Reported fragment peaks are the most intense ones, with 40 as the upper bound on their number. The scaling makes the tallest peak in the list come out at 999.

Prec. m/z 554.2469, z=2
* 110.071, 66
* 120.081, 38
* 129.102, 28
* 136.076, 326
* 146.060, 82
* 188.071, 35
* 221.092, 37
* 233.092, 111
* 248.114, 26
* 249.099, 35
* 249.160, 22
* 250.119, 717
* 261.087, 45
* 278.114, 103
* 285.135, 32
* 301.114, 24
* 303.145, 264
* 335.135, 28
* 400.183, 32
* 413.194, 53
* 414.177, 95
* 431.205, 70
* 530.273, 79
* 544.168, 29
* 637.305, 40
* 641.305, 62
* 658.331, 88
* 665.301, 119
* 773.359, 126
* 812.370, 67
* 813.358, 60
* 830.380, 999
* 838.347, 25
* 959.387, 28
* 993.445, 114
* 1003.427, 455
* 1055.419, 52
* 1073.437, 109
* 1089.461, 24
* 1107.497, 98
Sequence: NYGDQVQHF
Confidence: near certain
Modifications: none
Monoisotopic mass: 1106.4781 Da
Precursor mass error: +1.0 ppm
Share of listed intensity explained: 73%
Cleavages seen: 7 of 8
Source protein: GRB2-related adapter protein (GRAP, Q13588)
Residues: 100-108
Order taken from the database: H8-F9
Explained peaks: 830.380 y7, 250.119 a2, 136.076 imm(Y), 303.145 y2, 773.359 y6, 993.445 y8, 278.114 b2, 414.177 y3-NH3, 658.331 y5, 530.273 y4, 431.205 y3, 812.370 y7-H2O, 110.071 imm(H), 641.305 y5-NH3, 813.358 y7-NH3, 413.194 y3-H2O, 261.087 b2-NH3, 120.081 imm(F), 221.092 int YG, 285.135 y2-H2O, 400.183 int GDQV, 335.135 b3, 301.114 int GDQ

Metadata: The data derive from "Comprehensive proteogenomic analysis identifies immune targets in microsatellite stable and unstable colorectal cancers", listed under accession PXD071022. The analysed material came from Homo sapiens. Recorded for this sample: material: primary tumor tissue (colon); clinical group: mucinous adenocarcinoma; extract: HLA class I peptides (W6/32 immunoprecipitation). The peptides under study were measured in the absence of a protease digestion step. Which instrument? Orbitrap Ascend.